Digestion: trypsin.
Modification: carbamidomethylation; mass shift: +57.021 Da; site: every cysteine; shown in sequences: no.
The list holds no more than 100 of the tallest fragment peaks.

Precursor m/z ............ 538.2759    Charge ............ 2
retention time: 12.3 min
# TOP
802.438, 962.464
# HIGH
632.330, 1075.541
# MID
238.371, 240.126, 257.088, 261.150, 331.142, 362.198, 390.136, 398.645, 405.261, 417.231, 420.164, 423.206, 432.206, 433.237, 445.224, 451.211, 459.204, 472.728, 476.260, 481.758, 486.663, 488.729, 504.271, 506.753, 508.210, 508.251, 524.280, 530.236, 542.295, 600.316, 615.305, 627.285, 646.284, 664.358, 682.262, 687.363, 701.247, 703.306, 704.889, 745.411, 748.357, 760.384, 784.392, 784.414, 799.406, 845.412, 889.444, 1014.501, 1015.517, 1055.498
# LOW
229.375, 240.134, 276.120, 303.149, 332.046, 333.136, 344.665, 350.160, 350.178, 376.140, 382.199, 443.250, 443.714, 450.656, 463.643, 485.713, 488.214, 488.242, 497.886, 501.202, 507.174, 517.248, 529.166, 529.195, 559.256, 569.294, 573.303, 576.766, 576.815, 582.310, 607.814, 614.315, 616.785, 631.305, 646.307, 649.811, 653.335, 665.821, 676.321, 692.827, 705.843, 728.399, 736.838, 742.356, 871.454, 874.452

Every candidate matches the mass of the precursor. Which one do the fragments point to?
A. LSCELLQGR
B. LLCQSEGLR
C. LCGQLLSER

Select C (LCGQLLSER). Matching the b and y ions to the spectrum gives 1 for A, 1 for B and 6 for C.

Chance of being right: 0.95
Ions assigned:
- 504.27: y4+
- 745.41: y6+ +QL
- 802.44: y7+ +G
- 962.46: y8+ +C
- 331.14: b3+ +LCG
- 459.20: b4+ +Q
- 728.40: y6-NH3+
- 784.41: y7-H2O+
- 472.73: y8-H2O++
- 303.15: a3+
- 443.25: int(LLSE)